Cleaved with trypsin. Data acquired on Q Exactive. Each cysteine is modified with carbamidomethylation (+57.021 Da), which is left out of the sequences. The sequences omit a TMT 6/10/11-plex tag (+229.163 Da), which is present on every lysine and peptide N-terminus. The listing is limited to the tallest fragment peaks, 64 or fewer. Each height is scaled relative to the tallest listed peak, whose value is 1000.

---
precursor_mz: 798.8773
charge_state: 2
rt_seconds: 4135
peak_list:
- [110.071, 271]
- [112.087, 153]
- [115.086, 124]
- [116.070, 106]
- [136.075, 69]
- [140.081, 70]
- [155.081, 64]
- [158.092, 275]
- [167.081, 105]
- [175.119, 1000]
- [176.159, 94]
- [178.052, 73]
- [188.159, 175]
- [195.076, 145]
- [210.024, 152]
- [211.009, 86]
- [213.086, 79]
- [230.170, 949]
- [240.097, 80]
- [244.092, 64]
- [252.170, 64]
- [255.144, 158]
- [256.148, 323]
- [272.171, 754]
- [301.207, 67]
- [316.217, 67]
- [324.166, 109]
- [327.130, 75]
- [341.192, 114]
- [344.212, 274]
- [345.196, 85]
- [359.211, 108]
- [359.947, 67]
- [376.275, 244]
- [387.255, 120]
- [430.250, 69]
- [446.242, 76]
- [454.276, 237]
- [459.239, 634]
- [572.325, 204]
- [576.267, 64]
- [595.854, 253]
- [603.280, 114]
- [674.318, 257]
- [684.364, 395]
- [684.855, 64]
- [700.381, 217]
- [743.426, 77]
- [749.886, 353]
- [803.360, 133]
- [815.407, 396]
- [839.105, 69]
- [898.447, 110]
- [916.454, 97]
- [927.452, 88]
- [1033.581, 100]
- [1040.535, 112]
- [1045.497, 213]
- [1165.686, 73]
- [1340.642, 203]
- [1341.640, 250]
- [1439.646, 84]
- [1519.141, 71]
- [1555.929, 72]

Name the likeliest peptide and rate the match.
{"NDLQDTEIS(ph)PR": "firm"}

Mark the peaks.
imm R-NH3 112.087, y1-NH3 158.092, y1 175.119, whole tag 230.170, QD internal 244.092, y2-NH3 255.144, y2 272.171, a1 316.217, y3-H3PO4 341.192, b1 344.212, y4-H3PO4 454.276, b2 459.239, b3 572.325, y6-H3PO4 684.364, b4 700.381, prec-H3PO4 2+ 749.886, b5 815.407, b6-H2O 898.447, b6 916.454, y8-H3PO4 927.452, y9-H3PO4 1040.535, b7 1045.497

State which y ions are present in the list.
y1 and y2.

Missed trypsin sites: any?
No missed sites.

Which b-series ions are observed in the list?
b1, b2, b3, b4, b5, b6 and b7.

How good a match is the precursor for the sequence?
Error +0.3 ppm vs. calculated m/z 798.8770.